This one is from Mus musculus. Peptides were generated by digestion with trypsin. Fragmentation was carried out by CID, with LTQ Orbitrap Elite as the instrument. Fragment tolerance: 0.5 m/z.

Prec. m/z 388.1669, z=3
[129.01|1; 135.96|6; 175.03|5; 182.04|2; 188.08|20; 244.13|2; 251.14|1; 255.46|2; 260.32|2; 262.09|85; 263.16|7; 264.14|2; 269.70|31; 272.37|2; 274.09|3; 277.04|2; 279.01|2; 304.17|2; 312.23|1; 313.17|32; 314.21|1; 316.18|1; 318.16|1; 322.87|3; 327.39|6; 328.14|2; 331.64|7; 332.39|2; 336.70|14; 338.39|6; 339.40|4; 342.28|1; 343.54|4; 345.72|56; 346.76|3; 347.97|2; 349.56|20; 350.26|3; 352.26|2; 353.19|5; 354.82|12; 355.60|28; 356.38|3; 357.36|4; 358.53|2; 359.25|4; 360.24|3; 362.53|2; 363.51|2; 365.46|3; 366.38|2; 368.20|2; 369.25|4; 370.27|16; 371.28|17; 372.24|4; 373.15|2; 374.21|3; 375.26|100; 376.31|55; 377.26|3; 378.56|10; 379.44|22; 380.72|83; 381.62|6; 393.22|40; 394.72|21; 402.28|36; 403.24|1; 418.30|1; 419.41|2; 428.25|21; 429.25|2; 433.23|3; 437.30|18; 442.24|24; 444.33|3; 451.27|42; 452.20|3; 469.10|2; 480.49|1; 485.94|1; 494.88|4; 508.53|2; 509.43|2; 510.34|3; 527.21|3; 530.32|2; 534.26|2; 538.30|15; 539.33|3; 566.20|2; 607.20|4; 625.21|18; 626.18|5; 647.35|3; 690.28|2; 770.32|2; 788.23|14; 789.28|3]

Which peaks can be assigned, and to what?
y3 (375.26), y2 (262.09), b6-H3PO4++ (345.72), b7++ (451.27), b7-H3PO4++ (402.28), b5++ (313.17), y4++ (269.70), prec-H3PO4+++ (355.60), b7-H2O++ (442.24), b6++ (394.72), y3++ (188.08), b5 (625.21), y4 (538.30), b6 (788.23), y1 (175.03), b5 13C (626.18), b5-H2O (607.20), y4 13C (539.33), b6 13C (789.28), b5-H3PO4 (527.21), b6-H3PO4 (690.28)

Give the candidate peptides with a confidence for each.
ARS(+79.97)DDYLSR - secure, 99%

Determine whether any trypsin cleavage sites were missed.
1, after R2.